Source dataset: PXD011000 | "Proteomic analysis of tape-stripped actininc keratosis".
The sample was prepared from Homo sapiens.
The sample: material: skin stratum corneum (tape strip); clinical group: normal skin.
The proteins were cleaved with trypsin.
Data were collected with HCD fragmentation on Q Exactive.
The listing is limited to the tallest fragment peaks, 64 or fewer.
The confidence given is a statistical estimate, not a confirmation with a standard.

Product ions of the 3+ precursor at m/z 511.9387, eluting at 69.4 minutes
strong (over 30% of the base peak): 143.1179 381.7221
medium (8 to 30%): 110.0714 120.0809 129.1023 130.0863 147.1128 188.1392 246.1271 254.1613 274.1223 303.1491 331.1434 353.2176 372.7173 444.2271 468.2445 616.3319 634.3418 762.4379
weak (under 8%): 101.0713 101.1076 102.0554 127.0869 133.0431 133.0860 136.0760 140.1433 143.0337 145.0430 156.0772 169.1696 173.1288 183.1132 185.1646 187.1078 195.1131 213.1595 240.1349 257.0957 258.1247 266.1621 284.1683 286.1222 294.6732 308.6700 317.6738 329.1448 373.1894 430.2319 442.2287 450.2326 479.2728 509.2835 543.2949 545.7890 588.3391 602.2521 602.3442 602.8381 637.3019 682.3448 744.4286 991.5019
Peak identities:
ion	m/z
y(1)	147.1128
y(2)	284.1683
y(4)	509.2835
y(6)	762.4379
y(6)++	381.7221
y(8)	991.5019
y(9)++	545.7890
y(11)++	682.3448
b(2)	331.1434
b(3)	444.2271
b(4)	543.2949
y(1)-H2O	129.1023
y(1)-NH3	130.0863
y(2)-H2O	266.1621
y(7)-H2O++	430.2319
a(1)	143.1179
a(2)	303.1491
internal LV-CO	185.1646
internal LV	213.1595
internal C(+57.02)L-CO	246.1271
internal PR	254.1613
internal C(+57.02)L	274.1223
internal VND	329.1448
internal C(+57.02)LV	373.1894
internal LVND	442.2287
internal PRPQ	479.2728
internal PRPQH	616.3319
imm(Q)	101.0713
imm(K)	101.1076
imm(H)	110.0714
imm(C(cam))	133.0431
Call: (+57.02)-IC(+57.02)LVNDPRPQHK
Match confidence: 0.90
Formula: C65H108N22O19S; Theoretical neutral mass: 1532.7882 Da; Intensity explained: 70%; Bond coverage: 8 of 11; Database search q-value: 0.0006; Taxon: Homo sapiens; Precursor neutral mass: 1532.794 Da; Order not fixed by the main ion series: N5-D6, P7-R8, P9-Q10